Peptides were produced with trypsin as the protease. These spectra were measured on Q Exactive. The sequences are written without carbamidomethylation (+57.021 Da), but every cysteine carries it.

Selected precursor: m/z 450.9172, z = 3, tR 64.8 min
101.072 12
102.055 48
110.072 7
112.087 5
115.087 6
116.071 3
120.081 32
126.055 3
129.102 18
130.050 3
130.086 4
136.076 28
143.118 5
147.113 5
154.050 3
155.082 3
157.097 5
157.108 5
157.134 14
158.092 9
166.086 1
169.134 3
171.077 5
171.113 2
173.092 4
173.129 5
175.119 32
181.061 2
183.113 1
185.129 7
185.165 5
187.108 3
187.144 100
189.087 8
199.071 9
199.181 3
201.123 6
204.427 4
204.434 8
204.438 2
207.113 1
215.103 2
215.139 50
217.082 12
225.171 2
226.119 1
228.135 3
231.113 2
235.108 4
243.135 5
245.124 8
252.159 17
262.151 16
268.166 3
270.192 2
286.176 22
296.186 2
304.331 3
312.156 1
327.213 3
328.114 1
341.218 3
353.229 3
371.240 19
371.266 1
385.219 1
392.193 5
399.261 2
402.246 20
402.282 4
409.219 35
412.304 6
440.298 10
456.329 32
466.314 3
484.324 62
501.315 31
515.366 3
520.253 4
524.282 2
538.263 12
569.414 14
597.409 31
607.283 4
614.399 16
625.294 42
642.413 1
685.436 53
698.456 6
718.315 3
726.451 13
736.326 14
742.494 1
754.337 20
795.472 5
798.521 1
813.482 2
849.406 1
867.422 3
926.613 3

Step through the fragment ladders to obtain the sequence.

The uncharged mass of the precursor at m/z 450.9172 (3+) is 1349.730 Da.

Here is the y series, read from the C-terminus and starting from water plus a proton (19.018):
y1 175.119: +156.101 = R
y2 262.151: +87.032 = S
y3 409.219: +147.068 = F
y4 538.263: +129.044 = E
y5 625.294: +87.031 = S
y6 754.337: +129.043 = E
y7 867.422: +113.085 = L/I
End of the y ladder to MH+: 483.32 = an unresolved gap

b ladder from the N-terminus, baseline proton = 1.007:
b2 270.192: +269.185 = a gap that could be L/I + R
b3 371.240: +101.048 = T
b4 484.324: +113.084 = L/I
b5 597.409: +113.085 = L/I
b6 726.451: +129.042 = E
b7 813.482: +87.031 = S

What the steps support is [269.185 Da]TLLESEFSR; they leave the rest open. L stands for leucine or isoleucine, which have the same mass.

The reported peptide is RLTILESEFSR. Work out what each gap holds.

269.185 Da is RL, whose residues add up to 269.185.
Peptide mass: 1349.730 Da (calculated).

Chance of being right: 0.99
Fragment ions: immonium E = 102.055, immonium R-17 = 112.087, immonium F = 120.081, y1-18 = 157.108, y1-17 = 158.092, y1 = 175.119, y2-17 = 245.124, y2 = 262.151, b2 = 270.192, b3-18 = 353.229, b3 = 371.240, y3-17 = 392.193, y3 = 409.219, a4 = 456.329, b4-18 = 466.314, b4 = 484.324, y4-18 = 520.253, y4 = 538.263, a5 = 569.414, b5 = 597.409, y5-18 = 607.283, y5 = 625.294, a6 = 698.456, b6 = 726.451, y6-18 = 736.326, y6 = 754.337, b7-18 = 795.472, b7 = 813.482, y7-18 = 849.406, y7 = 867.422